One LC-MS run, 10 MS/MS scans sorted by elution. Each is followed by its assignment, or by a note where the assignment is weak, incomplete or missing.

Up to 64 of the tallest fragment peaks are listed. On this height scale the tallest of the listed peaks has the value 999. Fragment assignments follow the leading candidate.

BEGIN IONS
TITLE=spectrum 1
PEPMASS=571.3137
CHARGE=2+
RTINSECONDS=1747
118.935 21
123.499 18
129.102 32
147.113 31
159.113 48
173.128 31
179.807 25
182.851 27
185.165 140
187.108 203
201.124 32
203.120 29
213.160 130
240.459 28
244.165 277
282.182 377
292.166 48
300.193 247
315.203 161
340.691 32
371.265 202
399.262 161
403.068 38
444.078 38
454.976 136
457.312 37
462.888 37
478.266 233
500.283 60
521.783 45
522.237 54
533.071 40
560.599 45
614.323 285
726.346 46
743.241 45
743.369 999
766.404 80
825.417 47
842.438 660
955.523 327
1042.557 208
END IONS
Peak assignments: 129.102 [y1-H2O+], 147.113 [y1+], 159.113 [a2+], 173.128 [SL-CO internal], 185.165 [LV-CO internal], 187.108 [b2+], 201.124 [SL internal], 213.160 [LV internal], 244.165 [y2+], 282.182 [b3-H2O+], 300.193 [b3+], 315.203 [y3+], 371.265 [a4+], 399.262 [b4+], 478.266 [y9++], 500.283 [y5+], 521.783 [y10++], 614.323 [y6+], 726.346 [y7-NH3+], 743.369 [y7+], 825.417 [y8-NH3+], 842.438 [y8+], 955.523 [y9+], 1042.557 [y10+]
Sequences that fit:
1. VSLVENGQAPK (confidence 99%)
Precursor error: -0.9 ppm
Stretches of unproven order: G7-Q8

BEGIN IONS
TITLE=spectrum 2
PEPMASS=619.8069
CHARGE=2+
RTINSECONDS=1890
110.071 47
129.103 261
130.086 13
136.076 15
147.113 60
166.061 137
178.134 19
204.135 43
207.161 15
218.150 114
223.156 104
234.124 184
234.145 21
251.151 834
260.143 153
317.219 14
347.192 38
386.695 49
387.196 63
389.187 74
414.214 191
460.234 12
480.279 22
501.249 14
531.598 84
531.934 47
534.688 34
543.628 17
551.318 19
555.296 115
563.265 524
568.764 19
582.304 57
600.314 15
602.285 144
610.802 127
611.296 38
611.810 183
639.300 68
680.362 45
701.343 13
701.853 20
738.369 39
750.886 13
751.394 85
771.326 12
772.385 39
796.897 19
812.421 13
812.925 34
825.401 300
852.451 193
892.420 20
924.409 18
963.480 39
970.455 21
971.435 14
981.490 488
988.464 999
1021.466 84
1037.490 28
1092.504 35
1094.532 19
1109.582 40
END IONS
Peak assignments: 110.071 [immonium H], 129.103 [y1-H2O+], 130.086 [y1-NH3+], 136.076 [immonium Y], 147.113 [y1+], 218.150 [y2+], 223.156 [a2+], 251.151 [b2+], 347.192 [y3+], 414.214 [b3+], 501.249 [b4+], 563.265 [y9++], 582.304 [b5-H2O+], 600.314 [b5+], 610.802 [p-H2O++], 611.296 [p-NH3++], 639.300 [y5+], 738.369 [y6+], 825.401 [y7+], 892.420 [b7+], 970.455 [y8-H2O+], 971.435 [y8-NH3+], 988.464 [y8+], 1021.466 [b8+], 1092.504 [b9+]
Sequences that fit:
1. LHYSVYEEAK (confidence 99%)
Precursor error: +1.1 ppm
Stretches of unproven order: Y6-E7

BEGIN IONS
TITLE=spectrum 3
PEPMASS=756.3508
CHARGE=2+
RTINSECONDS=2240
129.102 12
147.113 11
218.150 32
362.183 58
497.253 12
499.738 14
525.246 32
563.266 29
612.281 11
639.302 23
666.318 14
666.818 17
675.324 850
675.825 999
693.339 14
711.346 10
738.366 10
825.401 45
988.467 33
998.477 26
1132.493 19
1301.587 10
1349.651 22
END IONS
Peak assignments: 129.102 [y1-H2O+], 147.113 [y1+], 218.150 [y2+], 563.266 [y9++], 639.302 [y5+], 675.324 [y11-H2O++], 675.825 [y11-H2O++ M+1], 738.366 [y6+], 825.401 [y7+], 988.467 [y8+], 1349.651 [y11-H2O+]
Sequences that fit:
1. SGQ[+0.9840]LHYSVYEEAK (confidence 75%)
2. SGQLHYSVYEEAK picked at isotope +1 (confidence 15%)

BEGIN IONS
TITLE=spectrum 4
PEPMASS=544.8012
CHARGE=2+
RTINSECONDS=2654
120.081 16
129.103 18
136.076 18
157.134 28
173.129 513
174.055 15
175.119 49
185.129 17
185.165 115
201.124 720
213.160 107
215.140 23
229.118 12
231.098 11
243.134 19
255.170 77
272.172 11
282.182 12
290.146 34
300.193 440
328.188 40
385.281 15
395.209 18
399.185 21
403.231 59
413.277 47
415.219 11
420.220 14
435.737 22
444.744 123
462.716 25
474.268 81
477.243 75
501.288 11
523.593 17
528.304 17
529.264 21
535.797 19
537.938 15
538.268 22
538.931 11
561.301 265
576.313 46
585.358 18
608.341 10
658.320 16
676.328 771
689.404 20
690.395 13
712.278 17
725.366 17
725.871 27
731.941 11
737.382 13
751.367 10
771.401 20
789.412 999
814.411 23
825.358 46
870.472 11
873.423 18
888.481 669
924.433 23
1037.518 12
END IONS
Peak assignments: 157.134 [AL-CO internal], 173.129 [a2+], 175.119 [y1+], 185.129 [AL internal], 185.165 [LV-CO internal], 201.124 [b2+], 213.160 [LV internal], 229.118 [LD internal], 282.182 [b3-H2O+], 290.146 [y2+], 300.193 [b3+], 328.188 [VLD internal], 385.281 [a4+], 395.209 [y7++], 403.231 [y3+], 413.277 [b4+], 415.219 [VLDS internal], 435.737 [y8-H2O++], 444.744 [y8++], 474.268 [y4+], 501.288 [y9++], 528.304 [b5+], 535.797 [p-H2O++], 561.301 [y5+], 658.320 [y6-H2O+], 676.328 [y6+], 771.401 [y7-H2O+], 789.412 [y7+], 870.472 [y8-H2O+], 888.481 [y8+]
Sequences that fit:
1. SLVLDSALDR (confidence 99%)
Precursor error: +0.5 ppm
Stretches of unproven order: none

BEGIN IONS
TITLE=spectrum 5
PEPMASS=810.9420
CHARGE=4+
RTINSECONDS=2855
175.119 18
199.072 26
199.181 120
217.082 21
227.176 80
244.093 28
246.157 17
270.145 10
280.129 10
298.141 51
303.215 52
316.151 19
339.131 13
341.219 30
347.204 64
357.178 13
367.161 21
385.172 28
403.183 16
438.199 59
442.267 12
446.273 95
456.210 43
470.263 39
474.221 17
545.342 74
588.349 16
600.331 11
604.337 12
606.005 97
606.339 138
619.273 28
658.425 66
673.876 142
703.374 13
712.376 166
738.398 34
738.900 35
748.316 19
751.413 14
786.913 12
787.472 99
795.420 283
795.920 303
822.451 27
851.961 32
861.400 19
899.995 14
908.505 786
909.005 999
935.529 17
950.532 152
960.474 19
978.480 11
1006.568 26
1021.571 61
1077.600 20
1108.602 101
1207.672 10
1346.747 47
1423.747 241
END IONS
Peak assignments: 175.119 [y1+], 606.005 [y16+++], 606.339 [y16+++ M+1], 738.900 [y13++], 751.413 [y6+], 786.913 [y14-NH3++], 795.420 [y14++], 795.920 [y14++ M+1], 851.961 [y15++], 899.995 [y16-NH3++], 908.505 [y16++], 909.005 [y16++ M+1], 950.532 [y8+], 1021.571 [y9+]
Sequences that fit:
1. [+43.0058]-PLSQRLC[+57.0215]EELRLILEPTQAAKLKGDYR (confidence 60%)

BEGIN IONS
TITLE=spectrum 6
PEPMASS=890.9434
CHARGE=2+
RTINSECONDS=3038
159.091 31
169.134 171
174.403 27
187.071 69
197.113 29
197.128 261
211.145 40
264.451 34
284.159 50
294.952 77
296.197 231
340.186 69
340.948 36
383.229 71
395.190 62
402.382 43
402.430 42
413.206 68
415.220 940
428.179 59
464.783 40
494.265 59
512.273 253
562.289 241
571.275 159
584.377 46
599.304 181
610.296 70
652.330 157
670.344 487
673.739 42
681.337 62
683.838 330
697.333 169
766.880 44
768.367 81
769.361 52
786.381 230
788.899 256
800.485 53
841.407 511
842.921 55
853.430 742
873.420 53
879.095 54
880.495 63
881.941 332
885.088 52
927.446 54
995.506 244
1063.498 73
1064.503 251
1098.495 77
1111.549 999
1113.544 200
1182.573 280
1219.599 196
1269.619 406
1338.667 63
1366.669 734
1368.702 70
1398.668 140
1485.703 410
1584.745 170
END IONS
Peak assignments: 169.134 [a2+], 187.071 [y2-H2O+], 197.128 [b2+], 211.145 [PL internal], 284.159 [PVS internal], 296.197 [b3+], 340.186 [PLE internal], 383.229 [b4+], 413.206 [PVSE internal], 415.220 [y4+], 494.265 [b5-H2O+], 512.273 [b5+], 562.289 [y5+], 571.275 [PVSESA internal], 599.304 [b6+], 610.296 [b12++], 652.330 [b7-H2O+], 670.344 [b7+], 681.337 [y6-H2O+], 683.838 [b13++], 697.333 [PLDSHF internal], 768.367 [y7-H2O+], 786.381 [y7+], 788.899 [b15++], 841.407 [y16++], 853.430 [b16++], 880.495 [b9+], 881.941 [p-H2O++], 995.506 [b10+], 1111.549 [y10+], 1182.573 [y11+], 1219.599 [b12+], 1269.619 [y12+], 1338.667 [a13+], 1366.669 [b13+], 1398.668 [y13+], 1485.703 [y14+], 1584.745 [y15+]
Sequences that fit:
1. VPVSESAPLDSHFPLEG (confidence 99%)
Precursor error: +2.4 ppm
Stretches of unproven order: P8-L9, S11-H12, P14-L15

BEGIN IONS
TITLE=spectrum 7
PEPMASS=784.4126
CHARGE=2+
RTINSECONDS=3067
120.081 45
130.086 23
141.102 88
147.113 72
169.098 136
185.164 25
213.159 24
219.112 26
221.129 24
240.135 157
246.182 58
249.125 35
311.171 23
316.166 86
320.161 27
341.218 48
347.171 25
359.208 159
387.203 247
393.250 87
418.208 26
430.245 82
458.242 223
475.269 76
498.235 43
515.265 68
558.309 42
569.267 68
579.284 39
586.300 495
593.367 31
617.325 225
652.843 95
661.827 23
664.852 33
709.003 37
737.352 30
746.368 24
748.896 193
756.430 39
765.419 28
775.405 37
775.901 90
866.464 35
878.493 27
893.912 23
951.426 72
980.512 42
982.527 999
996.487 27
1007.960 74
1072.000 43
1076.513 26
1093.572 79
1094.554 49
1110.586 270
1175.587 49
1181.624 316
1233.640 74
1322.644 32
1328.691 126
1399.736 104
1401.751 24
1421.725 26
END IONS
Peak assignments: 120.081 [immonium F], 130.086 [y1-NH3+], 141.102 [a2+], 147.113 [y1+], 169.098 [b2+], 219.112 [AF internal], 240.135 [b3+], 246.182 [y2+], 316.166 [PAF internal], 347.171 [FAQ internal], 359.208 [a4+], 387.203 [b4+], 393.250 [y3+], 418.208 [AFAQ internal], 430.245 [a5+], 458.242 [b5+], 515.265 [PAFAQ internal], 558.309 [a6+], 586.300 [b6+], 593.367 [y5+], 664.852 [y11++], 737.352 [PEYTVF internal], 748.896 [y13++], 756.430 [y6+], 775.405 [p-H2O++], 775.901 [p-NH3++], 982.527 [y8+], 1076.513 [b10+], 1110.586 [y9+], 1181.624 [y10+], 1322.644 [b12+], 1328.691 [y11+], 1399.736 [y12+], 1421.725 [b13+]
Sequences that fit:
1. APAFAQPEYTVFVK (confidence 99%)
Precursor error: +1.5 ppm
Stretches of unproven order: P7-E8

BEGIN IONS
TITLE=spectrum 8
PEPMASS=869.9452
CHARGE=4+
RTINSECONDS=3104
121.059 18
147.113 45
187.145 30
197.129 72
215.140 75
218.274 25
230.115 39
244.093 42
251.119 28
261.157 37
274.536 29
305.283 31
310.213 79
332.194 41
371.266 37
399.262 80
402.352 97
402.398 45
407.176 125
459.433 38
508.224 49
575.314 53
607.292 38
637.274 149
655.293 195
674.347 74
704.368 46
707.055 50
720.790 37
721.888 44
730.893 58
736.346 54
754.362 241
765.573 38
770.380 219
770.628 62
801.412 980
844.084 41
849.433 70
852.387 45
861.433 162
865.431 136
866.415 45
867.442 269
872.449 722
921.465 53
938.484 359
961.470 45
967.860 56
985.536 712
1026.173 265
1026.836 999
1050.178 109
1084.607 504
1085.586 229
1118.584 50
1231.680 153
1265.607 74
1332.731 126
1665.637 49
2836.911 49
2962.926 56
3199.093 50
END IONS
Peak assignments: 147.113 [y1+], 230.115 [QT internal], 261.157 [y2+], 332.194 [y3+], 407.176 [FMQ internal], 508.224 [FMQT internal], 575.314 [y6+], 704.368 [y7+], 721.888 [y14-H2O++], 730.893 [y14++], 801.412 [y8+], 872.449 [y9+], 985.536 [y10+], 1084.607 [y11+], 1231.680 [y12+], 1332.731 [y13+]
Sequences that fit:
1. [+43.0058]-QVMGLLSNNNQALRRFMQTFVLAPEGSVANK (confidence 90%)
Precursor error: -8.6 ppm
Stretches of unproven order: Q1-M17, G26-V28

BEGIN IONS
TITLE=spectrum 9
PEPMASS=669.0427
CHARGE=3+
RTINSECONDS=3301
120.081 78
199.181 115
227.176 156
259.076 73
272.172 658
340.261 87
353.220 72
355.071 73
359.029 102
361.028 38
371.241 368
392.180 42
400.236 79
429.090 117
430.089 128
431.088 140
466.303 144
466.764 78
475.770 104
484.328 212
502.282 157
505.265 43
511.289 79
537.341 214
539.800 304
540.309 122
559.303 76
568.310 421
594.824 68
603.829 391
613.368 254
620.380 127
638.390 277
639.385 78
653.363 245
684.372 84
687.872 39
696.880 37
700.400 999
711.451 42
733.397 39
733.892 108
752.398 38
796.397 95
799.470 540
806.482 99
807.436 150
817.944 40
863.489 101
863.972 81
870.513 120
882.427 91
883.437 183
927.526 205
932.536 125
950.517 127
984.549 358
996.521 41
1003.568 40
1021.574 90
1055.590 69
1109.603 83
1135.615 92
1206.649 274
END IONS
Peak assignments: 199.181 [LL-CO internal], 227.176 [LL internal], 272.172 [y2+], 353.220 [b4+], 371.241 [y3+], 400.236 [y7++], 466.303 [b5+], 484.328 [y4+], 537.341 [b6+], 613.368 [y5+], 620.380 [b7-H2O+], 638.390 [b7+], 684.372 [y15++], 700.400 [y6+], 799.470 [y7+], 806.482 [b9+], 817.944 [y18-H2O++], 870.513 [y8+], 927.526 [y9+], 984.549 [y10+], 1003.568 [b12-H2O+], 1021.574 [b12+], 1055.590 [y11+], 1135.615 [b14+], 1206.649 [b15+]
Sequences that fit:
1. APALLATPAGSAGGAVSELVPR (confidence 95%)
Precursor error: +2.9 ppm
Stretches of unproven order: A1-L4, P8-A9, G10-S11, P21-R22

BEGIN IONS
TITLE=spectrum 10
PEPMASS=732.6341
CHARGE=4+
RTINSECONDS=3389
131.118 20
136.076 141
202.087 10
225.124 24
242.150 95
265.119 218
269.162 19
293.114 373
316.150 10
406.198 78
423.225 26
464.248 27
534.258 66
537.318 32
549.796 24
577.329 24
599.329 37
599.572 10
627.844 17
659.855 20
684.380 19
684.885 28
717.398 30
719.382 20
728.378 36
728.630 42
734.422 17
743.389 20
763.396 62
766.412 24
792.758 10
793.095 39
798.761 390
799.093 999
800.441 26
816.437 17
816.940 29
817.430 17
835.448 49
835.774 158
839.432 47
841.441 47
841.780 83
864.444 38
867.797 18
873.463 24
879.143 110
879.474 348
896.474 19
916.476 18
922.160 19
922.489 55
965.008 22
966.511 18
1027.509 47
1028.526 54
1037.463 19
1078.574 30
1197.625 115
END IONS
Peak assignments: 136.076 [immonium Y], 242.150 [LQ internal], 265.119 [a2+], 293.114 [b2+], 406.198 [b3+], 464.248 [y4+], 534.258 [b4+], 577.329 [y5+], 728.378 [p-NH3++++], 728.630 [p-NH3++++ M+1], 763.396 [y7+], 766.412 [y22+++], 798.761 [y23+++], 799.093 [y23+++ M+1], 839.432 [y15++], 841.441 [y24+++], 841.780 [y24+++ M+1], 864.444 [y8+], 879.143 [y25+++], 922.160 [y26+++], 922.489 [y26+++ M+1], 1027.509 [y9+], 1028.526 [y19++], 1197.625 [y11+]
Sequences that fit:
1. YELQPAAVGAHIPFHVGLYTGEISTTR (confidence 99%)
Precursor error: +3.3 ppm
Stretches of unproven order: A6-V8, G9-I12, P13-V16, G17-L18, G21-E22, S24-R27

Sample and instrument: Sampled organism(s): Homo sapiens. The experiment used HCD for fragmentation.